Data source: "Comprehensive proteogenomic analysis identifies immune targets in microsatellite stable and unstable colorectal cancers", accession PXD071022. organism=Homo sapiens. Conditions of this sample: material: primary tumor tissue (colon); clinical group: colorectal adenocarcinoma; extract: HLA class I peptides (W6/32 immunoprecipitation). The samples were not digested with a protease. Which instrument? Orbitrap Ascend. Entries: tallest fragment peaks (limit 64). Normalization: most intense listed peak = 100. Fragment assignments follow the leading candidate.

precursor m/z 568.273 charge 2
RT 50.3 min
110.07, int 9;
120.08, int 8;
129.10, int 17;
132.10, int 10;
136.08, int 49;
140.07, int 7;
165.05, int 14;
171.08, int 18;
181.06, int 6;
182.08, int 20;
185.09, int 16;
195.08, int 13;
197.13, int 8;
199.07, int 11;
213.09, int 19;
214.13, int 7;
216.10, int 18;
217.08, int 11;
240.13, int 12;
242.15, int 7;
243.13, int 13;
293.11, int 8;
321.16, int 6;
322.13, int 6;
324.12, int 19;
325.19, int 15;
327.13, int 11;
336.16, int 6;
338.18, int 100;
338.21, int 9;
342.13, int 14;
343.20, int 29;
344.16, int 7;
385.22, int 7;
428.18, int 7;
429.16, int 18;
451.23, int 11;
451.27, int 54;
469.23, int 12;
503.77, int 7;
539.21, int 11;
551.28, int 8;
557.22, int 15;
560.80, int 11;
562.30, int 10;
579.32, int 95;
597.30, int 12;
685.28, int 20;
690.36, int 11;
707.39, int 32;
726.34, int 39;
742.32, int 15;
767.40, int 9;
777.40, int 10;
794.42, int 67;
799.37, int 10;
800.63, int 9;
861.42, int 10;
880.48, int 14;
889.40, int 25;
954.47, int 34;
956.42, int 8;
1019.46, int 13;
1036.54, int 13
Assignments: 338.18 y(2) | 579.32 y(4) | 794.42 y(6) | 451.27 y(3) | 136.08 Imm-Y | 954.47 b(8) | 707.39 y(5) | 182.08 y(1) | 685.28 b(6) | 213.09 b(2) | 324.12 b(3)-H2O | 216.10 int(SQ) | 429.16 b(4) | 185.09 a(2) | 557.22 b(5) | 342.13 b(3) | 195.08 b(2)-H2O | 469.23 b(8)-NH3++ | 539.21 b(5)-H2O | 217.08 int(ES) | 199.07 int(ES-H2O) | 690.36 y(5)-NH3 | 562.30 y(4)-NH3 | 777.40 y(6)-NH3 | 242.15 int(QI) | 344.16 int(SQQ) | 321.16 y(2)-NH3
Possible sequences:
  [Gln->pyro-Glu]-QTESQQIRY (0.99)
Modifications: cyclisation to pyroglutamate on the N-terminus | Explained intensity: 61% | Cleavages seen: 7 of 8 | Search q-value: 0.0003 | Measured neutral mass: 1134.531 Da | Residues whose order the peaks leave open: Q1-T2